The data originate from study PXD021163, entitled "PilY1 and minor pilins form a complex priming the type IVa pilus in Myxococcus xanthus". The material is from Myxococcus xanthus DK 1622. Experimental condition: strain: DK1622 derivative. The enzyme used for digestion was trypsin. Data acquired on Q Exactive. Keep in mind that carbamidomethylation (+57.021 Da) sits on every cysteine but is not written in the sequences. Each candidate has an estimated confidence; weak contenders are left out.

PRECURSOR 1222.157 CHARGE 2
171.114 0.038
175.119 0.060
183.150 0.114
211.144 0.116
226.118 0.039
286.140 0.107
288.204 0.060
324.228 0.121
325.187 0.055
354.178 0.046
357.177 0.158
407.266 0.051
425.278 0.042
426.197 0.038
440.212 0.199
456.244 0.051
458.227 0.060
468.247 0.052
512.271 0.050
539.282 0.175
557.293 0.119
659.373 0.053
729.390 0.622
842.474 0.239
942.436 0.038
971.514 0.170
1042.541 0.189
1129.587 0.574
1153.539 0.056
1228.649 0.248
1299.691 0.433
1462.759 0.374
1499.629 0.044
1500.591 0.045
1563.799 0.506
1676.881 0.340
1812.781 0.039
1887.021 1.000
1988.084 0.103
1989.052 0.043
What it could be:
  VDLGATPILTYAVSAELPSQELR (secure)
Chemical formula: C109H179N27O36; Theoretical neutral mass: 2442.3006 Da; Backbone bonds with an ion: 14 of 22; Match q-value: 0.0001; Precursor neutral mass: 2442.299 Da; Order not fixed by the main ion series: V1-A5, P7-I8, P18-E21
Peaks accounted for:
171.114	internal LG
175.119	y1
183.150	internal PI-CO
211.144	internal PI
286.140	internal DLG
288.204	y2
324.228	internal PIL
357.177	internal DLGA
425.278	internal TPIL
456.244	b5
458.227	internal SQEL
539.282	b6-H2O
557.293	b6
659.373	internal PILTYA
729.390	y6
842.474	y7
971.514	y8
1042.541	y9
1129.587	y10
1228.649	y11
1299.691	y12
1462.759	y13
1563.799	y14
1676.881	y15
1887.021	y17
1988.084	y18